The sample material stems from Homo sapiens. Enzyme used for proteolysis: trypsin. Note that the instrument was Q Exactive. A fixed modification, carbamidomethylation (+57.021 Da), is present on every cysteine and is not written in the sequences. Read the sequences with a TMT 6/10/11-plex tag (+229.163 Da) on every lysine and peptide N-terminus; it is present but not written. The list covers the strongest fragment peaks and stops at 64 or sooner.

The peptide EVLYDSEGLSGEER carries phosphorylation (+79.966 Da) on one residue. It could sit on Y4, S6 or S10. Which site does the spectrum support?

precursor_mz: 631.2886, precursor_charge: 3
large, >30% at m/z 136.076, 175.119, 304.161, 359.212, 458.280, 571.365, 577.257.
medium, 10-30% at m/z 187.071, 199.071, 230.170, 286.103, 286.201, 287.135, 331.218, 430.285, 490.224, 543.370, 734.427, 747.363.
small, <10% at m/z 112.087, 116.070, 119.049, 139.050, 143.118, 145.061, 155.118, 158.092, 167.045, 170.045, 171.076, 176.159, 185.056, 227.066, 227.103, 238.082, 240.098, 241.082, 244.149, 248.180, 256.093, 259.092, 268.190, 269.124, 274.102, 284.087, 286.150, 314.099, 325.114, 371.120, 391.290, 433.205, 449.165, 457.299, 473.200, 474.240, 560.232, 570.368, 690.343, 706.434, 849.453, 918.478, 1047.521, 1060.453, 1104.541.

S6, not Y4, is consistent with b4 at 734.427 and b5 at 849.453. Checked against y5 at 577.257, y6 at 690.343 and y7 at 747.363: S6 fits, no fit for S10. Site assignment: S6 (EVLYDS[+79.9663]EGLSGEER).

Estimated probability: 0.99
Peak labels:
| m/z | ion |
|---|---|
| 571.365 | b3 |
| 458.280 | b2 |
| 136.076 | Imm-Y |
| 359.212 | b1 |
| 577.257 | y5 |
| 175.119 | y1 |
| 304.161 | y2 |
| 747.363 | y7 |
| 734.427 | b4 |
| 430.285 | a2 |
| 230.170 | whole tag |
| 490.224 | y4 |
| 543.370 | a3 |
| 331.218 | a1 |
| 287.135 | y2-NH3 |
| 187.071 | internal EG |
| 158.092 | y1-NH3 |
| 918.478 | b6-H3PO4 |
| 706.434 | a4 |
| 256.093 | internal SGE-H2O |
| 690.343 | y6 |
| 849.453 | b5 |
| 274.102 | internal SGE |
| 1104.541 | b8-H3PO4 |
| 1060.453 | y10-H3PO4 |
| 473.200 | y4-NH3 |
| 433.205 | y3 |
| 286.150 | y2-H2O |
| 560.232 | y5-NH3 |
| 112.087 | Imm-R-NH3 |
| 145.061 | internal SG |
| 1047.521 | b7-H3PO4 |
| 259.092 | internal EE |
| 241.082 | internal EE-H2O |